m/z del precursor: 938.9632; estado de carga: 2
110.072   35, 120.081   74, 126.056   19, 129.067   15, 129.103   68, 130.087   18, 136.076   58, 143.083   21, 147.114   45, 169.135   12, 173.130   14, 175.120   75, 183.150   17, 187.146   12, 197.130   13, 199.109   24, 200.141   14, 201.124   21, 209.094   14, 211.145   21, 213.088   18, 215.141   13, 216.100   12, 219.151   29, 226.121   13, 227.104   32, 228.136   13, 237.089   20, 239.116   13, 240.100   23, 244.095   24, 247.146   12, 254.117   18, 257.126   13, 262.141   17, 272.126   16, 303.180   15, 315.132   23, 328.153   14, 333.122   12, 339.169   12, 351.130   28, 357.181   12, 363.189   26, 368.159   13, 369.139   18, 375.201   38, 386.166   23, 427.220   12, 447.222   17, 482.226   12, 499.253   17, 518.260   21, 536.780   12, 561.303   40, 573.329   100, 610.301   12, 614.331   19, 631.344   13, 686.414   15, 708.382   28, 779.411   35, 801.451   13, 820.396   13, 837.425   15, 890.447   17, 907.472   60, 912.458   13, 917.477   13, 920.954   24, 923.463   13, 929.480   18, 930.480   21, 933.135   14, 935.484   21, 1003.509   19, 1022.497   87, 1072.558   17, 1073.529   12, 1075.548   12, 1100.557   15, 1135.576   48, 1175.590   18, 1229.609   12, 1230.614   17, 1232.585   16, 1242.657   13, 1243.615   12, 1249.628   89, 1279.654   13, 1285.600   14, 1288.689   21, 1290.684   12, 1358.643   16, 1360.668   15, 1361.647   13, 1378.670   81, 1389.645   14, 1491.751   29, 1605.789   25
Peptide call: [Acetyl]-QTNLENLDQAFSVAER, probability 0.75
Ions assigned:
175.120 y1
375.201 y3
561.303 y5
779.411 y7
907.472 y8
1022.497 y9
1135.576 y10
1249.628 y11
1378.670 y12
1491.751 y13
1605.789 y14
272.126 b2
386.166 b3
499.253 b4
890.447 y8-NH3
1360.668 y12-H2O
1361.647 y12-NH3
254.117 b2-H2O
368.159 b3-H2O
369.139 b3-NH3
482.226 b4-NH3
143.083 a1
315.132 int. DQA
339.169 int. NLE-H2O
357.181 int. NLE
120.081 immonium F

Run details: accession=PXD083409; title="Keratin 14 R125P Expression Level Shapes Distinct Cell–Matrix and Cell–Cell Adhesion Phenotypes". The sample analysed here came from Homo sapiens. Sample conditions: material: integrin adhesion complexes from keratinocytes; time: 72 h culture; extract: DTBP-crosslinked integrin adhesion complex isolation, in-gel trypsin digestion. The digest was prepared with trypsin. Mass spectrometer: Q Exactive HF.